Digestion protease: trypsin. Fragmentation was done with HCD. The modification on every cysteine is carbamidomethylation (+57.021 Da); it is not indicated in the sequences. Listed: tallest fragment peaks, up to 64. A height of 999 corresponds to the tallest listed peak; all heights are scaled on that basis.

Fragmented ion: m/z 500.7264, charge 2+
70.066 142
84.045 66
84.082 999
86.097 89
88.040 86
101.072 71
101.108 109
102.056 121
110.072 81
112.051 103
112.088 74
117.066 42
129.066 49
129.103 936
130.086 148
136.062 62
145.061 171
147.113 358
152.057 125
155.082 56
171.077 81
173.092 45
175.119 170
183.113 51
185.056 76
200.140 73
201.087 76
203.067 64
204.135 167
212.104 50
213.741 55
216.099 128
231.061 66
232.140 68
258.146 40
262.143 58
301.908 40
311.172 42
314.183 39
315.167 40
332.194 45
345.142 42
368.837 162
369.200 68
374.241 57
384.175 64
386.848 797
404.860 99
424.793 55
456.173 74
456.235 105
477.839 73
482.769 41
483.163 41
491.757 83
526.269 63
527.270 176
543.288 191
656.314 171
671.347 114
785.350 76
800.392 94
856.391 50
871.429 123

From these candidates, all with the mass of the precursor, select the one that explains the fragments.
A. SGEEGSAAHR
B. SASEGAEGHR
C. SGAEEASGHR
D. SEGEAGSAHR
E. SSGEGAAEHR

Select C (SGAEEASGHR).

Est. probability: 0.99
Peak assignments:
- y5, 527.270
- y6, 656.314
- b2, 145.061
- y1, 175.119
- b3, 216.099
- immonium E, 102.056
- y4, 456.235
- immonium H, 110.072
- y7, 785.350
- immonium R-NH3, 112.088
- b5-H2O, 456.173
- y3, 369.200
- immonium E-H2O, 84.045
- y7-H2O 2+, 384.175
- y8, 856.391
- b4, 345.142
- a2, 117.066